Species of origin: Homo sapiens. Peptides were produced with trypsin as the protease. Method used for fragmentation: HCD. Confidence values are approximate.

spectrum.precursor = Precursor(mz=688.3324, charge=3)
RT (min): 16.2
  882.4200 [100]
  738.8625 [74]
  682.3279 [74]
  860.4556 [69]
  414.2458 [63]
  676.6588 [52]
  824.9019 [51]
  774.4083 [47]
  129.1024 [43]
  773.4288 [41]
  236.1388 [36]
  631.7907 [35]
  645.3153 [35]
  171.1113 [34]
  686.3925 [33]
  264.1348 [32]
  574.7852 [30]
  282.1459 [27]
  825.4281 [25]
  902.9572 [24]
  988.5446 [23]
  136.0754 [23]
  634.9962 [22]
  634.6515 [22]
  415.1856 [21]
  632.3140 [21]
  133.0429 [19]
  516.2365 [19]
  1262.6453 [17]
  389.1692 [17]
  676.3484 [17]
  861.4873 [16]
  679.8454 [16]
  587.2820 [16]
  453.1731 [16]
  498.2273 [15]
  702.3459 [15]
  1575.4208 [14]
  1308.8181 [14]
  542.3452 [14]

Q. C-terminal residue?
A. Arginine, symbol R.

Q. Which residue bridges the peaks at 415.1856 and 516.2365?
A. A residue mass of 101.0477, that of threonine (T), matches the observed gap of 101.0509.

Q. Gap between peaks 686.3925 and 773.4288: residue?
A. Peak-to-peak difference 87.0363; matches serine (S), residue mass 87.0320.

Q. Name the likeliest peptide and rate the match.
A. (ac)-EKDTATLNC(cam)QSSGSKPAAR
Confidence in the match: very strong

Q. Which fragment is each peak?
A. {"C(cam) immonium": 133.0429, "b2-H2O": 282.1459, "int DTAT": 389.1692, "y4": 414.2458, "b3": 415.1856, "b4-H2O": 498.2273, "b4": 516.2365, "y5": 542.3452, "y11^2+": 574.7852, "y12^2+": 631.7907, "prec-H2O^3+": 682.3279, "y7": 686.3925, "y14^2+": 738.8625, "y8": 773.4288, "y16^2+": 824.9019, "y9": 860.4556, "y17^2+": 882.4200}

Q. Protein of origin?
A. Cell adhesion molecule 3 (CADM3, Q8N126), residues 144 to 162.

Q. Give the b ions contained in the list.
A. b3 and b4.

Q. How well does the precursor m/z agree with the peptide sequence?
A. Theory gives m/z 688.3323; the error is then +0.2 ppm.